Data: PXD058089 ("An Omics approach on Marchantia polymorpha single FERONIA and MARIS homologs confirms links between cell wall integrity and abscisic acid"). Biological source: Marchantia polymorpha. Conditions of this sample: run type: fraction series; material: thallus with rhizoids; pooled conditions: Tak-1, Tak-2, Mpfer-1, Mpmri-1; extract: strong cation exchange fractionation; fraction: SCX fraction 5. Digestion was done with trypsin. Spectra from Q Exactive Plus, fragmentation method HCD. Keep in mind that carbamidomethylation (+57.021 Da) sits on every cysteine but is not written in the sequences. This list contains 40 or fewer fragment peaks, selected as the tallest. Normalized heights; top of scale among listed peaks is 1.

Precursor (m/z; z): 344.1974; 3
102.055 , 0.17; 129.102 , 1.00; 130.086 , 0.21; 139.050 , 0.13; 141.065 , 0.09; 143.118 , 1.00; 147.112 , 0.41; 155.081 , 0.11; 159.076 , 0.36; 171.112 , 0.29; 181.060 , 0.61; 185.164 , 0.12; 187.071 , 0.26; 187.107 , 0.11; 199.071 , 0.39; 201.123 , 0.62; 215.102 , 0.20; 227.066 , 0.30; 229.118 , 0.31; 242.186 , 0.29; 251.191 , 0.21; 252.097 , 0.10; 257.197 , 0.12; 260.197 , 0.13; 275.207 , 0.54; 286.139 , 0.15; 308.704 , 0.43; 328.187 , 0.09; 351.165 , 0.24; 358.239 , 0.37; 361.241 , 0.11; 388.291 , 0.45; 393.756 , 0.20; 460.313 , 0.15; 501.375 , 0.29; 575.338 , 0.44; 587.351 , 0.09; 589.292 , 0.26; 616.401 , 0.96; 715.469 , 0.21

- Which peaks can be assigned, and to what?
  y1-H2O = 129.102; y5 = 616.401; y2 = 275.207; y3 = 388.291; y5++ = 308.704; y1 = 147.112; y6++ = 358.239; b2-H2O = 227.066; y4 = 501.375; y1-NH3 = 130.086; y6 = 715.469; y4++ = 251.191; y7++ = 393.756; a1 = 102.055; int DAV = 286.139; y2-H2O = 257.197; int VDL = 328.187

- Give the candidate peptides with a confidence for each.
  EDAVDLIKK
Estimated probability: 99%

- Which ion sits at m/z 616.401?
  The peak at m/z 616.401 is y5: the last 5 residues (DLIKK), charge 1+.

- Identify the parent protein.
  NTF2-like domain-containing protein (Mp_1g14720, A0AAF6AQ80), residues 112 to 120 (shared; other genes: 1).